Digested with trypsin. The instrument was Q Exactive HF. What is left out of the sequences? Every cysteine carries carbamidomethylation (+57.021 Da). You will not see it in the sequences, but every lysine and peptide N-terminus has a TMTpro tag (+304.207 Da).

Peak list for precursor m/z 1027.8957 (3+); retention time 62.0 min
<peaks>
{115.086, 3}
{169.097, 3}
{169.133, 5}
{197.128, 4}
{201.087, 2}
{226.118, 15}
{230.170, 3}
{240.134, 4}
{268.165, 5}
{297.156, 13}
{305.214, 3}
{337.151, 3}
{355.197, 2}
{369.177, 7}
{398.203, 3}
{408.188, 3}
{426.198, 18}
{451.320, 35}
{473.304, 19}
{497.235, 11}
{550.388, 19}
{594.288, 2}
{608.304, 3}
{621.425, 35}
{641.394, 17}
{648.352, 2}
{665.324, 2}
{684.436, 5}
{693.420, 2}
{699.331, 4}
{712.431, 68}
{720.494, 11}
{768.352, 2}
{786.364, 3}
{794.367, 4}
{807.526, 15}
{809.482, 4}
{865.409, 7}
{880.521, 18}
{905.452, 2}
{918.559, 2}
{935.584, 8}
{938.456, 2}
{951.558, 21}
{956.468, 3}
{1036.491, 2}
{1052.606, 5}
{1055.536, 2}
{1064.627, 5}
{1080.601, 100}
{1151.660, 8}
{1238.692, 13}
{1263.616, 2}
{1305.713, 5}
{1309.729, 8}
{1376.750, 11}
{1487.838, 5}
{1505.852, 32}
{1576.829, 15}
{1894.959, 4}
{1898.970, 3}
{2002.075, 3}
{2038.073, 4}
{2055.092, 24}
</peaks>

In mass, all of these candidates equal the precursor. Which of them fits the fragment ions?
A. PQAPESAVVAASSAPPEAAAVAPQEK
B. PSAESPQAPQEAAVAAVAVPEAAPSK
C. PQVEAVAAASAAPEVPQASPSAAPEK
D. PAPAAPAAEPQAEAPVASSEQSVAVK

D, which is PAPAAPAAEPQAEAPVASSEQSVAVK.

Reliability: high
Annotation: 451.320 -> y1 | 550.388 -> y2 | 621.425 -> y3 | 720.494 -> y4 | 807.526 -> y5 | 935.584 -> y6 | 1064.627 -> y7 | 1151.660 -> y8 | 1238.692 -> y9 | 1309.729 -> y10 | 1505.852 -> y12 | 2002.075 -> y17 | 473.304 -> b2 | 641.394 -> b4 | 712.431 -> b5 | 809.482 -> b6 | 880.521 -> b7 | 951.558 -> b8 | 1080.601 -> b9 | 1305.713 -> b11 | 1376.750 -> b12 | 1576.829 -> b14 | 918.559 -> y6-NH3 | 1487.838 -> y12-H2O | 684.436 -> a5 | 1052.606 -> a9 | 169.097 -> internal AP | 169.133 -> internal PV-CO | 197.128 -> internal PV | 201.087 -> internal AE | 226.118 -> internal PQ | 240.134 -> internal APA | 268.165 -> internal APV | 297.156 -> internal PQA | 355.197 -> internal PVAS | 369.177 -> internal PAAE | 426.198 -> internal AEPQ | 497.235 -> internal PQAEA | 594.288 -> internal PAAEPQ | 305.214 -> cleaved tag